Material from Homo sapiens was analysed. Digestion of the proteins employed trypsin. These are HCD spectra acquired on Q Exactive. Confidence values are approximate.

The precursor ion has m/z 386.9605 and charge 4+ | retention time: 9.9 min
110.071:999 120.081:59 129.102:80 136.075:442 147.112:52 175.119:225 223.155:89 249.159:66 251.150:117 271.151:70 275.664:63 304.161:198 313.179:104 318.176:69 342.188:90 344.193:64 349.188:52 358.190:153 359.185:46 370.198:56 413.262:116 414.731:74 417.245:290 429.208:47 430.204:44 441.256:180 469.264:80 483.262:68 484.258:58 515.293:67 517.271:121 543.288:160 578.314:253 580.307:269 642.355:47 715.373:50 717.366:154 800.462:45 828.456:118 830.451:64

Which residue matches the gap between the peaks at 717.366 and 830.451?
Measured gap 113.085 versus residue mass 113.084: a match to leucine or isoleucine (L/I).

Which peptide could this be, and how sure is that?
1. NRAVHHLHYIER: 0.99

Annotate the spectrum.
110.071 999 immonium H
120.081 59 ?
129.102 80 ?
136.075 442 immonium Y
147.112 52 ?
175.119 225 y(1)
223.155 89 int HL-CO
249.159 66 ?
251.150 117 int HL
271.151 70 b(2)
275.664 63 ?
304.161 198 y(2)
313.179 104 ?
318.176 69 ?
342.188 90 b(3)
344.193 64 ?
349.188 52 b(6)-H2O++
358.190 153 b(6)++
359.185 46 y(5)++
370.198 56 ?
413.262 116 a(4)
414.731 74 b(7)++
417.245 290 y(3)
429.208 47 ?
430.204 44 ?
441.256 180 b(4)
469.264 80 ?
483.262 68 b(8)++
484.258 58 y(7)++
515.293 67 ?
517.271 121 ?
543.288 160 ?
578.314 253 b(5)
580.307 269 y(4)
642.355 47 ?
715.373 50 b(6)
717.366 154 y(5)
800.462 45 a(7)
828.456 118 b(7)
830.451 64 y(6)
Further peaks fit a co-eluting peptide: DRGTIVAQGGGK, 3+, precursor 386.88. Ions: 147.112 [y(1)], 318.176 [y(4)], 430.204 [b(4)], 517.271 [y(6)], 543.288 [b(5)], 642.355 [b(6)]